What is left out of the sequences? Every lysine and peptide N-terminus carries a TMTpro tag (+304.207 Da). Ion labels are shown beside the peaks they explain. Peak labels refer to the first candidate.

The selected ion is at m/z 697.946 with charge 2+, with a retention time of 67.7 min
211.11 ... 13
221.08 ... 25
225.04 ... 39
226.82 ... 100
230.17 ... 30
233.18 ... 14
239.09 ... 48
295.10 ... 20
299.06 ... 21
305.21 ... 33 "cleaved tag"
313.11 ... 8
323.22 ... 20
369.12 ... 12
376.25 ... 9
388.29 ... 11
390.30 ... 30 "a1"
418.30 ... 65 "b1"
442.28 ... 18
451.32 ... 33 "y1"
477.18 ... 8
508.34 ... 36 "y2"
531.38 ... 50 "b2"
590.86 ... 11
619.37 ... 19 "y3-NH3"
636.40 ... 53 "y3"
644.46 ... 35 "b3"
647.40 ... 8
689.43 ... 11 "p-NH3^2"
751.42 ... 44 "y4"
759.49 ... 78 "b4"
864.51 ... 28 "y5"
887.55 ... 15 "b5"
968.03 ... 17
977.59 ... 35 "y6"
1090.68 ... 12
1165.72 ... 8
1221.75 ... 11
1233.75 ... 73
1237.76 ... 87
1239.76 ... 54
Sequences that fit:
1. LLLDQGK 99%
Theoretical neutral mass: 1393.8790 Da; Explained intensity: 45%; Bonds covered: 6 of 6; From protein: mannose-1-phosphate guanylyltransferase (manC, Q6MJ44); Position in protein: 99-105; Taxon: Bdellovibrio bacteriovorus; Observed mass: 1393.877 Da

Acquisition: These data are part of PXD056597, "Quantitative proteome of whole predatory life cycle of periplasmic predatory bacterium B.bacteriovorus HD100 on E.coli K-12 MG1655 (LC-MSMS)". The material is from Bdellovibrio bacteriovorus HD100. Sample conditions: strain: HD100 and K-12 MG1655; material: cell pellet; genotype: wild type; medium: Ca/HEPES buffer. Protease: trypsin. Instrument used: Orbitrap Fusion Lumos.